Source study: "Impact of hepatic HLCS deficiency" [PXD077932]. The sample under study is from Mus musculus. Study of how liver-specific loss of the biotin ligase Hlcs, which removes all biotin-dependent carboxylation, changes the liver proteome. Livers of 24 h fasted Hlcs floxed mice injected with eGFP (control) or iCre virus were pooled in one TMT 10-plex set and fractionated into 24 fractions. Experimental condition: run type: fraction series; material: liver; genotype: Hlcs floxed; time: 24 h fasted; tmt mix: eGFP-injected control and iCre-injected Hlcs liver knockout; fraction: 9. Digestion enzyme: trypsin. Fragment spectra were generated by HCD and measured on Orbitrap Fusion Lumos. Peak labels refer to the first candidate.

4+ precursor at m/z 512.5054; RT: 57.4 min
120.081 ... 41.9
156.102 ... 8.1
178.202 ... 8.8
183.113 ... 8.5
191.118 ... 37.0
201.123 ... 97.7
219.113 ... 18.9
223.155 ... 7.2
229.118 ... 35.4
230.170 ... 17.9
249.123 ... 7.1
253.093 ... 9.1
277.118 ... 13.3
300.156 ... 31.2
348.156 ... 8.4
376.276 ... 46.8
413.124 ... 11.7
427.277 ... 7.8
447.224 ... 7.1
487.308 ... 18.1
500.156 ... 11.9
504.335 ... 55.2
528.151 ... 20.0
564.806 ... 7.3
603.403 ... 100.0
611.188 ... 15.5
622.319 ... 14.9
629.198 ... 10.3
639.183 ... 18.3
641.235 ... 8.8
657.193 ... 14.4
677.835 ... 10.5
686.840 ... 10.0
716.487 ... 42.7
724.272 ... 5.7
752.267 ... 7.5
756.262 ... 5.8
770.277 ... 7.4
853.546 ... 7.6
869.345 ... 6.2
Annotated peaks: 120.081 immonium F; 191.118 int(AF-CO); 201.123 a2; 219.113 int(AF); 229.118 b2; 230.170 whole tag; 249.123 int(FE-CO); 253.093 int(DH); 277.118 int(FE); 300.156 b3; 348.156 int(AFE); 376.276 y1; 413.124 int(C[Carbamidomethyl]DH); 427.277 y5^2; 447.224 b4; 487.308 y2-NH3; 504.335 y2; 528.151 int(DC[Carbamidomethyl]DH); 564.806 y7^2; 603.403 y3; 622.319 y8^2; 677.835 y9-H2O^2; 686.840 y9^2; 716.487 y4; 853.546 y5
Proposed peptide: DIAFEVEDC[Carbamidomethyl]DHIVQK[TMT6plex] (very strong, 99%)
Molecular formula: C86[13C]4H140N21[15N]O30S
Theoretical neutral mass: 2045.9931 Da
Matched intensity: 82%
Backbone bonds with an ion: 11 of 14
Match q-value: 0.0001
From protein: 4-hydroxyphenylpyruvate dioxygenase (Hpd, P49429)
Residues: 95-109
Species: Mus musculus
Observed mass: 2045.992 Da
Order not fixed by the main ion series: D1-I2, E5-V6, C9-D10